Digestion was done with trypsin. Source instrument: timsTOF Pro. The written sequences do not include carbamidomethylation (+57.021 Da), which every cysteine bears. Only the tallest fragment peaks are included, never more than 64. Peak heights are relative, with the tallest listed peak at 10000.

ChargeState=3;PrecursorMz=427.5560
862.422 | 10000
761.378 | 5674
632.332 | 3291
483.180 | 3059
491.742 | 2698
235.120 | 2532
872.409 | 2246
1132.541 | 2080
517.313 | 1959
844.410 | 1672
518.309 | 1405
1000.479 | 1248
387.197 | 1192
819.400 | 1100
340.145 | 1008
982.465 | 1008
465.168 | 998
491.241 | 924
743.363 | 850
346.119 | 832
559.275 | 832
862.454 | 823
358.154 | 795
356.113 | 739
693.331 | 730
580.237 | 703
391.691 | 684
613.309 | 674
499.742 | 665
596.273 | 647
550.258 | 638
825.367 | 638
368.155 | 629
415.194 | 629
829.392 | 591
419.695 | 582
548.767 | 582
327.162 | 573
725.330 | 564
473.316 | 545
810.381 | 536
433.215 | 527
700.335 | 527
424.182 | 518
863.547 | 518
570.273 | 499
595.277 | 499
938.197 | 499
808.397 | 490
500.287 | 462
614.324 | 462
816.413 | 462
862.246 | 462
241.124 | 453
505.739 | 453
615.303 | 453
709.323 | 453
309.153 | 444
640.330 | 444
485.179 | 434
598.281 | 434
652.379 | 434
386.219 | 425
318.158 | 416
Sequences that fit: {"LAPHTEDLQTR": "99%"}
Mods: none | Monoisotopic mass: 1279.6521 Da | Intensity explained: 55% | Bonds covered: 5 of 10 | Protein: Apolipoprotein A-I (LOC113077258, A0A6P6N8U2) | Neutral mass: 1279.646 Da | Residues the ladder does not order: L1-A2, P3-H4, L8-R11
Peaks accounted for: 517.313 is y4; 632.332 is y5; 761.378 is y6; 862.422 is y7; 548.767 is y9++; 386.219 is y3-H2O; 387.197 is y3-NH3; 500.287 is y4-NH3; 614.324 is y5-H2O; 615.303 is y5-NH3; 743.363 is y6-H2O; 844.410 is y7-H2O; 982.465 is y8-NH3; 491.241 is y8-H2O++; 491.742 is y8-NH3++; 235.120 is PH internal; 368.155 is HTE internal; 483.180 is HTED internal; 580.237 is PHTED internal